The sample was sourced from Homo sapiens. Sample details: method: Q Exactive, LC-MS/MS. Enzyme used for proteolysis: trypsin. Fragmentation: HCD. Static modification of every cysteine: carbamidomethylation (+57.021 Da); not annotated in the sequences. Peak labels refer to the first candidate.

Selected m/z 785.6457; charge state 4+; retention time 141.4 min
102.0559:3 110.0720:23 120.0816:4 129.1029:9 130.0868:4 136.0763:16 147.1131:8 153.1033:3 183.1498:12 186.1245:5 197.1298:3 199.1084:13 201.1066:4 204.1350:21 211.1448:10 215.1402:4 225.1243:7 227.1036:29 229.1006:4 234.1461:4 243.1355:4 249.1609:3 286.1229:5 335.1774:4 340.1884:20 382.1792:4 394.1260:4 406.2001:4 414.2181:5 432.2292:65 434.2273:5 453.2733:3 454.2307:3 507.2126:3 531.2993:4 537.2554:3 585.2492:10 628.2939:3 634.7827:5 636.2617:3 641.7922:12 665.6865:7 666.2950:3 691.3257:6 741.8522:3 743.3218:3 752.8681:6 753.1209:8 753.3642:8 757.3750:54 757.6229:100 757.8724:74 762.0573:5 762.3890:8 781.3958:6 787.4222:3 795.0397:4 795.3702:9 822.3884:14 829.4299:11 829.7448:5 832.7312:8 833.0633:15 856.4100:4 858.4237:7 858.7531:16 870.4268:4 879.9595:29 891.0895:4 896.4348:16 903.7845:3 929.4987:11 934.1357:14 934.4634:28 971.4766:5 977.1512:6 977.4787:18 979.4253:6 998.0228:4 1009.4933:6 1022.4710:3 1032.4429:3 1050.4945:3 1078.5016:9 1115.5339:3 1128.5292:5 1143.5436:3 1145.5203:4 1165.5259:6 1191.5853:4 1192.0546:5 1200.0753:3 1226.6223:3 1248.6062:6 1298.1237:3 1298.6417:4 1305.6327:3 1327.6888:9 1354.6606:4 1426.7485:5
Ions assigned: 757.6229 -> y29⁴⁺ 13C | 757.8724 -> y29⁴⁺ 13C2 | 432.2292 -> y4 | 757.3750 -> y29⁴⁺ | 879.9595 -> y17²⁺ | 934.4634 -> y27³⁺ 13C | 110.0720 -> immonium H | 204.1350 -> y2 | 340.1884 -> b3 | 977.4787 -> y28³⁺ 13C | 896.4348 -> y26³⁺ | 858.7531 -> y25³⁺ 13C | 833.0633 -> b24³⁺ 13C | 934.1357 -> y27³⁺ | 641.7922 -> b12²⁺ | 183.1498 -> a2 | 929.4987 -> y18²⁺ | 829.4299 -> y16²⁺ | 211.1448 -> b2 | 129.1029 -> y1-H2O | 762.3890 -> y22³⁺ 13C | 832.7312 -> b24³⁺ | 147.1131 -> y1 | 665.6865 -> y19³⁺ | 858.4237 -> y25³⁺ | 1248.6062 -> b24²⁺ | 691.3257 -> b13²⁺ | 977.1512 -> y28³⁺ | 781.3958 -> prec-NH3⁴⁺ | 1009.4933 -> y29³⁺ | 186.1245 -> y2-H2O | 286.1229 -> int. PMG | 414.2181 -> y8-NH3²⁺ | 762.0573 -> y22³⁺ | 856.4100 -> b8 | 130.0868 -> y1-NH3 | 335.1774 -> y3 | 1191.5853 -> y23-NH3²⁺ | 998.0228 -> y19²⁺ | 1354.6606 -> b26²⁺ | 870.4268 -> b25³⁺ | 1145.5203 -> b11 | 531.2993 -> y5 | 454.2307 -> int. PEIN | 102.0559 -> immonium E | 453.2733 -> b4 | 741.8522 -> b14²⁺ | 628.2939 -> int. PEINSS
Best match: IPEINSSDMSAHVTSPSGRVTEAEIVPMGK (prob. 0.99)
PTMs: none; Chemical formula: C132H219N37O47S2; Mass error: +6.7 ppm; Explained intensity: 70%; Bond coverage: 16 of 29; Protein's organism: Homo sapiens; Order not fixed by the main ion series: S6-D8, M9-A11, S15-E24